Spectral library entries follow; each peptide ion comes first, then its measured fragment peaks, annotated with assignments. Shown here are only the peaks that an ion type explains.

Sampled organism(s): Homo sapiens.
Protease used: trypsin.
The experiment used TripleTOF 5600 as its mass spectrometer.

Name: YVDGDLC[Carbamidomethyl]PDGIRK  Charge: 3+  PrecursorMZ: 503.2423
136.075 | 28 <Imm-Y>
235.145 | 64 <a(2)>
263.142 | 16 <b(2)>
343.204 | 8 <y(6)++>
423.220 | 10 <y(7)++>
473.311 | 20 <y(4)>
565.784 | 18 <y(10)++>
588.339 | 15 <y(5)>
623.298 | 57 <y(11)++>
667.390 | 8 <y(6)-H2O>
685.408 | 100 <y(6)>
845.437 | 38 <y(7)>
958.505 | 6 <y(8)>
Chance of being right: 0.99

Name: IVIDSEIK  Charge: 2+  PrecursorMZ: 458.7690
86.097 | 62 <Imm-L/I>
147.112 | 10 <y(1)>
185.165 | 39 <a(2)>
213.158 | 19 <b(2)>
260.193 | 11 <y(2)>
476.275 | 11 <y(4)>
591.302 | 18 <y(5)>
704.389 | 100 <y(6)>
752.406 | 10 <b(7)-H2O>
803.445 | 17 <y(7)>
Chance of being right: 0.95